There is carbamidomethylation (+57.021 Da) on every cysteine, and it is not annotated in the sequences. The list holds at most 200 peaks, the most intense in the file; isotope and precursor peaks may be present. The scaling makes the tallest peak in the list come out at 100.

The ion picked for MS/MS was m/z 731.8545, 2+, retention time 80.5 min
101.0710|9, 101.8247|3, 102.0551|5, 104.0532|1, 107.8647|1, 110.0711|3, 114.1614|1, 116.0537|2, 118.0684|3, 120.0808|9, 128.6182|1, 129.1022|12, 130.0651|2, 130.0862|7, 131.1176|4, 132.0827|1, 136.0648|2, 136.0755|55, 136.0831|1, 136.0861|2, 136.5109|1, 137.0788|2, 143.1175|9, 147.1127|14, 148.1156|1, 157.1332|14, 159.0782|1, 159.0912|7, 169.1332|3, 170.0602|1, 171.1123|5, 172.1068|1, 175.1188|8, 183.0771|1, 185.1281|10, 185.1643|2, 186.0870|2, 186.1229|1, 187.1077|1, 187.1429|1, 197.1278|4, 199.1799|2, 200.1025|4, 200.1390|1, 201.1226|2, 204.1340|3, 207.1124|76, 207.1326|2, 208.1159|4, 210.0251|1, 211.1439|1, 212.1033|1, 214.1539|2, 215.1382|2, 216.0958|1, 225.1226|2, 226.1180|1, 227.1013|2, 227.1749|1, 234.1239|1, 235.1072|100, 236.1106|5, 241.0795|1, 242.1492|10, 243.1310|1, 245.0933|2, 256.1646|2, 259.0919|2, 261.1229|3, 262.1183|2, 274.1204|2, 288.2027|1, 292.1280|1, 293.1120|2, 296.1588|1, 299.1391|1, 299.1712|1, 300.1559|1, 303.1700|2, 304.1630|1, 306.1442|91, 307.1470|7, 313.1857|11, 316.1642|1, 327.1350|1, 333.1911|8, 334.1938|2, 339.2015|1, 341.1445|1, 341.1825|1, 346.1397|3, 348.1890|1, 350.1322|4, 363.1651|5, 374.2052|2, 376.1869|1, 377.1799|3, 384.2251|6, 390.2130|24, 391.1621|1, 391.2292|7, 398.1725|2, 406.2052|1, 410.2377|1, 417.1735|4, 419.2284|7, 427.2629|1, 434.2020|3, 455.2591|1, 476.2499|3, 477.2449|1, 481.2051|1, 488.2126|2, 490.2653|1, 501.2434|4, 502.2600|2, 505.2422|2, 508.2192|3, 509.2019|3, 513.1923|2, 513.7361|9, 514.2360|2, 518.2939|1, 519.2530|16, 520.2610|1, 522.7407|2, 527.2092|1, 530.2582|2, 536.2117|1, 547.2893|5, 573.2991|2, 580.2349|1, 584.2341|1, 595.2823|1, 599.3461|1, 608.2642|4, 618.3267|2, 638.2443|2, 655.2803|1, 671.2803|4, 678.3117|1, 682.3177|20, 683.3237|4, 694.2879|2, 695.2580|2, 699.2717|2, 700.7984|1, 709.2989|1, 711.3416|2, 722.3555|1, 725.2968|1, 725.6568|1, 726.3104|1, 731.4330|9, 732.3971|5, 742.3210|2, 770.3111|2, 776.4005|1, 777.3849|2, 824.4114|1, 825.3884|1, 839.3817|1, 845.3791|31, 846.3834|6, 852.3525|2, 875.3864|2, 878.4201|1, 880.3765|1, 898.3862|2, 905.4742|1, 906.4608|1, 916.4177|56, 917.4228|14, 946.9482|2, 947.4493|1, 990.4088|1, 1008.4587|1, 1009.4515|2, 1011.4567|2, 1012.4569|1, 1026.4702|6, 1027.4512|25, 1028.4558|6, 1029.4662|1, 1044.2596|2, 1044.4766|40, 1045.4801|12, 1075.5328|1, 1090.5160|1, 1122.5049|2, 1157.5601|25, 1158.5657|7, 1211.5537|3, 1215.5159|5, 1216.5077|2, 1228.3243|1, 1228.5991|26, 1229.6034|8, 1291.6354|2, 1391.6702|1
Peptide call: AYALQAYYEGWK
Confidence in the match: 0.99
Elemental formula: C71H95N15O19; Calculated monoisotopic mass: 1461.6929 Da; Matched intensity: 75%; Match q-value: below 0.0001; Order not fixed by the main ion series: none
Peaks accounted for: 101.07 imm(Q), 102.06 imm(E), 129.10 y1-H2O+, 130.09 y1-NH3+, 136.08 imm(Y), 147.11 y1+, 148.12 y1+ 13C, 157.13 internal AL-CO, 159.09 imm(W), 172.11 internal QA-CO, 185.13 internal AL, 200.10 internal QA, 207.11 a2+, 208.12 a2+ 13C, 214.15 internal LQ-CO, 235.11 b2+, 236.11 b2+ 13C, 242.15 internal LQ, 293.11 internal YE, 299.14 internal YY-CO, 306.14 b3+, 307.15 b3+ 13C, 313.19 internal ALQ, 316.16 y2-NH3+, 327.14 internal YY, 333.19 y2+, 334.19 y2+ 13C, 348.19 internal YAL, 350.13 internal YEG, 363.17 internal QAY, 384.23 internal ALQA, 390.21 y3+, 398.17 internal AYY, 419.23 b4+, 476.25 internal YALQ, 501.24 y4-H2O+, 513.74 y8-H2O++, 514.24 y8-H2O++ 13C, 519.25 y4+, 520.26 y4+ 13C, 522.74 y8++, 527.21 internal AYYE, 530.26 b5-NH3+, 536.21 internal YEGW, 547.29 b5+, 618.33 b6+, 682.32 y5+, 683.32 y5+ 13C, 845.38 y6+, 846.38 y6+ 13C, 916.42 y7+, 917.42 y7+ 13C, 1026.47 y8-H2O+, 1027.45 y8-NH3+, 1028.46 y8-NH3+ 13C, 1029.47 y8-NH3+ 13C2, 1044.48 y8+, 1045.48 y8+ 13C, 1157.56 y9+, 1158.57 y9+ 13C, 1228.60 y10+, 1229.60 y10+ 13C, 1391.67 y11+

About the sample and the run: In terms of species, the sample is from Marchantia polymorpha. Sample conditions: run type: fraction series; material: thallus with rhizoids; pooled conditions: Tak-1, Tak-2, Mpfer-1, Mpmri-1; extract: strong cation exchange fractionation; fraction: SCX fraction 8. Proteolysis was carried out with trypsin. Acquisition: HCD on Q Exactive Plus.